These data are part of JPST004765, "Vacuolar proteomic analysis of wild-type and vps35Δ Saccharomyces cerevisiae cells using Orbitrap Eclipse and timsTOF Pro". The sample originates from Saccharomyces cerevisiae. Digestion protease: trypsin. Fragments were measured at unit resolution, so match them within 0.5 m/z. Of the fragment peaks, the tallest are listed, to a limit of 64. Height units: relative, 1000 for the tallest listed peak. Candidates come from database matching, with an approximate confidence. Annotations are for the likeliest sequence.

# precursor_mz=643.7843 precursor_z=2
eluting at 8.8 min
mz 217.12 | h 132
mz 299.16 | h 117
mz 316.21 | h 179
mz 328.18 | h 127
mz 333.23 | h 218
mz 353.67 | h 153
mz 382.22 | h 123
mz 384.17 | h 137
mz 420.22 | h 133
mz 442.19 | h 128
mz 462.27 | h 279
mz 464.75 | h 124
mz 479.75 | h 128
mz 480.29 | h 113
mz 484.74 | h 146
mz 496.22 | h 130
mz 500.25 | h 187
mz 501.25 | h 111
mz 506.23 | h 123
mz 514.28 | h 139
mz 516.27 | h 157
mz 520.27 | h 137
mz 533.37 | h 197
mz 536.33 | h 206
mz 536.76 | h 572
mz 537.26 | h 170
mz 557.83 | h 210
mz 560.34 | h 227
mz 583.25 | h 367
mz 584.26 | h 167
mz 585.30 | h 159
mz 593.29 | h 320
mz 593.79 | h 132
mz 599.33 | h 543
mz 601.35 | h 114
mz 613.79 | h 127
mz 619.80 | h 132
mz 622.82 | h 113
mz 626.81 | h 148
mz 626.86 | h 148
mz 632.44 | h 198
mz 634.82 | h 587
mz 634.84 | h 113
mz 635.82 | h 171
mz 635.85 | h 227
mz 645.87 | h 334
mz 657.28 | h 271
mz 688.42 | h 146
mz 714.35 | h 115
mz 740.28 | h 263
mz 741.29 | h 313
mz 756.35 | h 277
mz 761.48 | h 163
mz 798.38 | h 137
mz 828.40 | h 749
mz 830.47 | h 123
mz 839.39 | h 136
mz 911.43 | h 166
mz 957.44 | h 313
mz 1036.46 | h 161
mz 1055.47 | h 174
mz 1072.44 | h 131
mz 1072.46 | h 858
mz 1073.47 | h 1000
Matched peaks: 333.23: y2 | 462.27: y3 | 599.33: y4 | 714.35: y5 | 828.40: y6 | 957.44: y7 | 1072.46: y8 | 536.76: y8^2 | 593.29: y9^2 | 688.42: b6 | 316.21: y2-17 | 1055.47: y8-17 | 634.82: p-18^2
First choice: TIDENDHEWK
Est. probability: 99%
Formula: C55H79N15O21; Monoisotopic mass: 1285.5575 Da; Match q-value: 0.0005; Protein's organism: Saccharomyces cerevisiae; Precursor neutral mass: 1285.554 Da; Stretches of unproven order: W9-K10